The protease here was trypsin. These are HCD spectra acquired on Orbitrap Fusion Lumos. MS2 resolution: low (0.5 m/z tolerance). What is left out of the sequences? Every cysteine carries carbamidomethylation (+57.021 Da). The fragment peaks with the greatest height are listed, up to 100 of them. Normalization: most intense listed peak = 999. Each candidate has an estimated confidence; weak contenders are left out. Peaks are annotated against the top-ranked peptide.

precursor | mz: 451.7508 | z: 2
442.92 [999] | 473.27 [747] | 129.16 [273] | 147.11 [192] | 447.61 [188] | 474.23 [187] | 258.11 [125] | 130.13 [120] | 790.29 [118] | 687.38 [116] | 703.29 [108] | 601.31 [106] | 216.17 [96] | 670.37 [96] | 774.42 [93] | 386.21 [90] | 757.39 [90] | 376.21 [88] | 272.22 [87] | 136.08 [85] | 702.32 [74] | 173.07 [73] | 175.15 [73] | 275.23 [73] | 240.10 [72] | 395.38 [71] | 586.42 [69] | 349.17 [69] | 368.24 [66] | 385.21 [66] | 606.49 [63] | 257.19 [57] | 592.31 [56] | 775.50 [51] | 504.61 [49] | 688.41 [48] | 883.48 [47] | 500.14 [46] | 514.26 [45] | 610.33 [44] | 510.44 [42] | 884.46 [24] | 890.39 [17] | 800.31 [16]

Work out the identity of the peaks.
129.16 -> y1-18, 147.11 -> y1, 216.17 -> b2, 257.19 -> y2-18, 258.11 -> y2-17, 275.23 -> y2, 376.21 -> y3, 442.92 -> precursor-18^2, 473.27 -> y4, 474.23 -> y4 M+1, 586.42 -> y5, 610.33 -> b6-18, 670.37 -> y6-17, 687.38 -> y6, 688.41 -> y6 M+1, 757.39 -> y7-17, 774.42 -> y7, 775.50 -> y7 M+1

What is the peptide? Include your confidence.
QSTLPTQK
How sure: 99%
Other candidates: n/a

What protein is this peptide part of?
Connector enhancer of kinase suppressor of ras 2 (Cnksr2, Q80YA9), residues 807 to 814.

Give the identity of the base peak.
m/z 442.92 represents precursor-18^2, namely the whole peptide after loss of water.

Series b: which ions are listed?
b2.